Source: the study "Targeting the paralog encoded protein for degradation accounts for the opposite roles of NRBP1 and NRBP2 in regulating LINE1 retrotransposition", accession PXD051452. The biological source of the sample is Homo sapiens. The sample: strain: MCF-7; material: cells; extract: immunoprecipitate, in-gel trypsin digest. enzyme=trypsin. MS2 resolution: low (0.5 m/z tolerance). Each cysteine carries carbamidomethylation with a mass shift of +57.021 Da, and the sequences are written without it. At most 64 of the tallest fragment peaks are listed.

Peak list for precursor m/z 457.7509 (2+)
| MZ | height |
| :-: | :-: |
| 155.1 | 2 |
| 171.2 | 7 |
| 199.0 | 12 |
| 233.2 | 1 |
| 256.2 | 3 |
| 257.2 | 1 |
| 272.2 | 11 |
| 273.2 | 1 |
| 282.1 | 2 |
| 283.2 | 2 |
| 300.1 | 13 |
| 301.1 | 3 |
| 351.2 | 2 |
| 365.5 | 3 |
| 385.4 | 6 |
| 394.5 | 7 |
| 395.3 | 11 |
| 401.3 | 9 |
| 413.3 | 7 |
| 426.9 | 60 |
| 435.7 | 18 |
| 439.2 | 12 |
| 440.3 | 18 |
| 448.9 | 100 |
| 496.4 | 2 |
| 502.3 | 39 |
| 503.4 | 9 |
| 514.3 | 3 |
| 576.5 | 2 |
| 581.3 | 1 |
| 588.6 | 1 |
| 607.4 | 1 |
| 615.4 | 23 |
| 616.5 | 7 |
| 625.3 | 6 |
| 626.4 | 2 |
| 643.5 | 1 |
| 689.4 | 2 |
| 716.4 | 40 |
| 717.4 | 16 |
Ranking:
#1 (+26.02)-TATITEPR, 80%
Observed mass: 913.487 Da
Ions assigned: y3+ at 401.3 | y4+ at 502.3 | y5+ at 615.4 | y6+ at 716.4 | b2+ at 199.0 | b3+ at 300.1 | b4+ at 413.3 | b5+ at 514.3 | b3-H2O+ at 282.1 | b4-H2O+ at 395.3 | b6-H2O+ at 625.3 | a2+ at 171.2 | y2+ or a3+ at 272.2 | precursor-H2O++ at 448.9 | y4+ 13C at 503.4 | y5+ 13C at 616.5 | b6-H2O+ 13C at 626.4 | y6+ 13C at 717.4